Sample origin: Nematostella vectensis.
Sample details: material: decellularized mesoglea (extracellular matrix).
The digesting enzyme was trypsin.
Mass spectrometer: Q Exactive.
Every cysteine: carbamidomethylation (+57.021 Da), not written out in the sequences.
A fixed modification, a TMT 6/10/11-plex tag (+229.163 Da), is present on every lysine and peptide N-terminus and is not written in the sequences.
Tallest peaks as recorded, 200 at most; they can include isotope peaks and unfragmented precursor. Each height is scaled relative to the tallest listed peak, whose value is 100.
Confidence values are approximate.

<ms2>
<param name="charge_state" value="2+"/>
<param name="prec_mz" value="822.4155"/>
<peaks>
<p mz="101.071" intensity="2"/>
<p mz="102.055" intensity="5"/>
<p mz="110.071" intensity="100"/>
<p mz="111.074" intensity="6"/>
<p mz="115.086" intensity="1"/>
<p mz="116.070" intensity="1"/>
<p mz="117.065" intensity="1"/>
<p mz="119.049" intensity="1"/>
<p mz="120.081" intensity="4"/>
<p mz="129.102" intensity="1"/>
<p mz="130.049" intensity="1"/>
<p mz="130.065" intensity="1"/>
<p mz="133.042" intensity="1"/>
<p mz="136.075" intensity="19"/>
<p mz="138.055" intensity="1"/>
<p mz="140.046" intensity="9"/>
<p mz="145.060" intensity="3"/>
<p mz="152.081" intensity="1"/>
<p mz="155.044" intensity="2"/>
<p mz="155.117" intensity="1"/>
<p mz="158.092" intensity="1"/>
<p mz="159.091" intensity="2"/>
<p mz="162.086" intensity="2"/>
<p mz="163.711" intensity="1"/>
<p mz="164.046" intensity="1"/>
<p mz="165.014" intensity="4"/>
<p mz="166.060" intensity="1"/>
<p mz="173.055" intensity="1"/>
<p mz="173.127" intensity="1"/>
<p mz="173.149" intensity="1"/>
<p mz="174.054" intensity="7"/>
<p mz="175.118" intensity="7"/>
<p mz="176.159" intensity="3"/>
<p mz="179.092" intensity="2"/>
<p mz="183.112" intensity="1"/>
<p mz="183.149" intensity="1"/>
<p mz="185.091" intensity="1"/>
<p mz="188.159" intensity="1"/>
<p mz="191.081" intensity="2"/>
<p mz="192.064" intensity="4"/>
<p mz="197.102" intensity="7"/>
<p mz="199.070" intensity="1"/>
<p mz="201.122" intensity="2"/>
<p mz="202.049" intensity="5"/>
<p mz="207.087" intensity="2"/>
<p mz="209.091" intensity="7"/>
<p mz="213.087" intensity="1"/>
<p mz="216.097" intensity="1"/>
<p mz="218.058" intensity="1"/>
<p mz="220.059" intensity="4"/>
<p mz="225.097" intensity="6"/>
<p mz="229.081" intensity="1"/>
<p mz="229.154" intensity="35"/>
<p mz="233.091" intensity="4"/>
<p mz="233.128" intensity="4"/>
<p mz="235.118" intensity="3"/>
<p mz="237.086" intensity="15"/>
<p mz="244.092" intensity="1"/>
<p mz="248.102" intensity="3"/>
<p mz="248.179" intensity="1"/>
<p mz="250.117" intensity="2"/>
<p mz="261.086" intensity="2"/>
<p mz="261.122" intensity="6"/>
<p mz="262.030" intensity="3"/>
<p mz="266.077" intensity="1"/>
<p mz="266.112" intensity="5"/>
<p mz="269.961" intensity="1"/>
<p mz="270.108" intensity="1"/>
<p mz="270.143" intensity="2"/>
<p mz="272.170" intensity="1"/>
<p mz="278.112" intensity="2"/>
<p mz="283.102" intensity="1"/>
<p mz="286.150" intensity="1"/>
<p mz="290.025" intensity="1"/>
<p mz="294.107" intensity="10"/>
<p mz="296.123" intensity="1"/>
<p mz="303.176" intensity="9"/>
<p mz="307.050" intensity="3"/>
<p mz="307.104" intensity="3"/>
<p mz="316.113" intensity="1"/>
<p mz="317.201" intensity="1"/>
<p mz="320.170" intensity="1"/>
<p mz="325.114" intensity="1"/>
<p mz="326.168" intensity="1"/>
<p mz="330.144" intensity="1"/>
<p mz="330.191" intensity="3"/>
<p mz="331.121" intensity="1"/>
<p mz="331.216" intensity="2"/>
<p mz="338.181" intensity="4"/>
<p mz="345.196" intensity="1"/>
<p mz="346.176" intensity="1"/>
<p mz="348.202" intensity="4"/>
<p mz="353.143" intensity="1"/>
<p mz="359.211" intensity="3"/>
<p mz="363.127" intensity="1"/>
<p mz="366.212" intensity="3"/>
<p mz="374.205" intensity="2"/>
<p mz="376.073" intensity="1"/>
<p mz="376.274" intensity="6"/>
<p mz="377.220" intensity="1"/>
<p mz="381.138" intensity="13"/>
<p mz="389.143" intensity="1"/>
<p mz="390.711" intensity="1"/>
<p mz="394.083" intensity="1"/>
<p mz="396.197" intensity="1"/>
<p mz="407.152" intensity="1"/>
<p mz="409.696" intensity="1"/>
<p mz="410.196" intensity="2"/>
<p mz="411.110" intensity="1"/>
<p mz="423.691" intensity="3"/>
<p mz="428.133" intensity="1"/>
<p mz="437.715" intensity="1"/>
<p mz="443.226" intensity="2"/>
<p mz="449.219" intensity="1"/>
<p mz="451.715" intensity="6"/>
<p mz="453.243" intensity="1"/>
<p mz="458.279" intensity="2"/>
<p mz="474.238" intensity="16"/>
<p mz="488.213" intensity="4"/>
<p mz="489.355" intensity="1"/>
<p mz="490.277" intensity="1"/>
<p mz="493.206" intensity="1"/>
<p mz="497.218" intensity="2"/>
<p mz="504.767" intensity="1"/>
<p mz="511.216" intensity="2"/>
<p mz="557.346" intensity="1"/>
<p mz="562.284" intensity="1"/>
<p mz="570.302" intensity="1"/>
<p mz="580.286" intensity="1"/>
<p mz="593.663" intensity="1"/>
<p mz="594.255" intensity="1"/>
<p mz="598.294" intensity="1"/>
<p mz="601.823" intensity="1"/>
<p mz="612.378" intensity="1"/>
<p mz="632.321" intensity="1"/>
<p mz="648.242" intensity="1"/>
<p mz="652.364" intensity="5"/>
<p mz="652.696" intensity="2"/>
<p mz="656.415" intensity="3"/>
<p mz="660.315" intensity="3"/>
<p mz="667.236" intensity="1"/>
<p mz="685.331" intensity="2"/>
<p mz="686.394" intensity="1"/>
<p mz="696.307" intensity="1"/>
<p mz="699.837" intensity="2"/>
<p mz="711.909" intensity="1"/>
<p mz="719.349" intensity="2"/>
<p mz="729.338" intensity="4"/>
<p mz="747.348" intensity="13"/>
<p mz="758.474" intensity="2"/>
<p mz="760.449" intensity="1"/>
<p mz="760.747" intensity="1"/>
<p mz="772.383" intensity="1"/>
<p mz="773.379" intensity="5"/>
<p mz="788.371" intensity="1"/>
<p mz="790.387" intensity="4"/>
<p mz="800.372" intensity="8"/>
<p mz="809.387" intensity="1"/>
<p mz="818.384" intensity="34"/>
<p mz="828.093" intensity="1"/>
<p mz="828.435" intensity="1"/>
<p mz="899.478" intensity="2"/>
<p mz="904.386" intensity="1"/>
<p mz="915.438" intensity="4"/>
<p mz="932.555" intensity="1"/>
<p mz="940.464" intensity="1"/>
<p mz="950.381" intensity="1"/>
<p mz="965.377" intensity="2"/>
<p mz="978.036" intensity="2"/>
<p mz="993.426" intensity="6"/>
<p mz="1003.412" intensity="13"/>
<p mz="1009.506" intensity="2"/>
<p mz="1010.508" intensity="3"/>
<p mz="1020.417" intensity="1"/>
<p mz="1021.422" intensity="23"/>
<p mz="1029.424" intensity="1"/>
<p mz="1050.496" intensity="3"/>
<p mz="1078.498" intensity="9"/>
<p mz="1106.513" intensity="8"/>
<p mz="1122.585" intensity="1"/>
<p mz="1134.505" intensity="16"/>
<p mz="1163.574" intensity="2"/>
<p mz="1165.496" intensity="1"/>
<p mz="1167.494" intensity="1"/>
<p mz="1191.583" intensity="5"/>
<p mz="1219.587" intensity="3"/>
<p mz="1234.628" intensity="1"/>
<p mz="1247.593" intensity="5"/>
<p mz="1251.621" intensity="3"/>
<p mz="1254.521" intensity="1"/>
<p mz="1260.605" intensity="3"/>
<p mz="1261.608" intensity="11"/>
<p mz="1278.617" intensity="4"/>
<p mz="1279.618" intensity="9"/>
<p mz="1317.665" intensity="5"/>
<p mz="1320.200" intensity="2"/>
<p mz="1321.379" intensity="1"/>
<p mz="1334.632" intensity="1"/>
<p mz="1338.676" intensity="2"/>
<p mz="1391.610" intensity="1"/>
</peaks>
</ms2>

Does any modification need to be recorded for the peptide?
Modifications to report: none.

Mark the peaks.
229.154 y2; 366.212 y3; 453.243 y4; 359.211 b1; 474.238 b2; 660.315 b3; 747.348 b4; 818.384 b5; 915.438 b6; 1078.498 b7; 1191.583 b8; 1278.617 b9; 348.202 y3-H2O; 729.338 b4-H2O; 800.372 b5-H2O; 1260.605 b9-H2O; 331.216 a1; 632.321 a3; 719.349 a4; 790.387 a5; 173.127 internal-LS-CO; 183.112 internal-LS-H2O; 197.102 internal-SH-CO; 201.122 internal-LS; 207.087 internal-SH-H2O; 225.097 internal-SH; 233.128 internal-PY-CO; 235.118 internal-HP; 261.122 internal-PY; 320.170 internal-LSH-H2O; 338.181 internal-LSH; 374.205 internal-PYL; 389.143 internal-DWS; 598.294 internal-PYLSH; 102.055 immonium E; 110.071 immonium H; 136.075 immonium Y; 159.091 immonium W; 111.074 immonium H iso1

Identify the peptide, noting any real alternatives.
EDWSAPYLSHPL
Posterior probability: 0.99

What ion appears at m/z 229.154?
That's y2 at m/z 229.154, in other words the last 2 residues (PL), charge 1+.

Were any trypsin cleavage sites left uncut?
The peptide contains none.

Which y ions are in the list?
y2, y3 and y4.

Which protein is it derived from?
PH domain-containing protein (NEMVEDRAFT_v1g224473, A7TAE6), residues 61 to 72.